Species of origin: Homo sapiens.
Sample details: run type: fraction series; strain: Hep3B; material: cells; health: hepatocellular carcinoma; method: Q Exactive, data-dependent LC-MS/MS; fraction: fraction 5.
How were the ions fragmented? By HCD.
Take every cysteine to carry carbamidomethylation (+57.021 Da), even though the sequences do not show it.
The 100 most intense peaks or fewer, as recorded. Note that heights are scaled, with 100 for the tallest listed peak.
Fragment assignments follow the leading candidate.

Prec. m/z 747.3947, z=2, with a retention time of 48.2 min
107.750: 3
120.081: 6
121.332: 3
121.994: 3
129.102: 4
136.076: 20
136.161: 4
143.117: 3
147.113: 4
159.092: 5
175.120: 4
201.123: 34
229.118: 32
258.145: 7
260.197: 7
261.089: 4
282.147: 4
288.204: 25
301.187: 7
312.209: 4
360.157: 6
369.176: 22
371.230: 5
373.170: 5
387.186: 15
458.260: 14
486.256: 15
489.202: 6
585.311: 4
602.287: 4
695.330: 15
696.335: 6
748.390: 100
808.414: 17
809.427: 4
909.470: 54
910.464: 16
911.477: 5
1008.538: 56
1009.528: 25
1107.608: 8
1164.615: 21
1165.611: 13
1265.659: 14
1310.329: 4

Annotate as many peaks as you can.
Y immonium (136.076), y1 (175.120), a2 (201.123), b2 (229.118), internal-TGV (258.145), y2 (288.204), b4-H2O (369.176), internal-LTGV (371.230), b4 (387.186), a5 (458.260), b5 (486.256), y5 (695.330), y5 13C (696.335), y6 (808.414), y7 (909.470), y8 (1008.538), y9 (1107.608), y10 (1164.615), y10 13C (1165.611), y11 (1265.659)

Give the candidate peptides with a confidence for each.
DLTGVVTIYEDLR
Estimated confidence: near certain

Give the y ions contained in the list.
y1, y2, y5, y6, y7, y8, y9, y10 and y11.

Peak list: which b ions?
b2, b4 and b5.

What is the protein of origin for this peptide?
Target of Myb1 membrane trafficking protein (TOM1, O60784), residues 133 to 145.

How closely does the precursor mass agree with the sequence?
m/z (calc) = 747.3959; error = -1.7 ppm.